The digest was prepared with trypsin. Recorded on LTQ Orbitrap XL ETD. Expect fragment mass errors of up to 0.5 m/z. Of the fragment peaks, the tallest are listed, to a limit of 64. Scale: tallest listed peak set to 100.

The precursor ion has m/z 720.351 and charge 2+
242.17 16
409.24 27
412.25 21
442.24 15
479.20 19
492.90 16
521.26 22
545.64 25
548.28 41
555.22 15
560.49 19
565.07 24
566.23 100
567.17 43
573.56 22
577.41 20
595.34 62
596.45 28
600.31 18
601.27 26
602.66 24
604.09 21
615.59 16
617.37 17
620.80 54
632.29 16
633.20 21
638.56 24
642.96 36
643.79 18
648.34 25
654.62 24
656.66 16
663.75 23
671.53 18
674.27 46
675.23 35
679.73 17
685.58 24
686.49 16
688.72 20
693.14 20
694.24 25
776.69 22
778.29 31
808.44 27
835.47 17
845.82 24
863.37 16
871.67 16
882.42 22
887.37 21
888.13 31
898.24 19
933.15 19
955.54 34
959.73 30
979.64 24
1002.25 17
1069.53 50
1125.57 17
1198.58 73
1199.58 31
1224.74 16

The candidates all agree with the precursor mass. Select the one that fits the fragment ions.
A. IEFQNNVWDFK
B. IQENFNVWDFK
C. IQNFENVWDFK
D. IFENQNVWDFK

(B)

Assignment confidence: 0.99
Peak assignments: b2 = 242.17, y3 = 409.24, y4 = 595.34, y4 isotope = 596.45, b5 = 632.29, y5 = 694.24, y6 = 808.44, y7 = 955.54, y8 = 1069.53, y9 = 1198.58, y9 isotope = 1199.58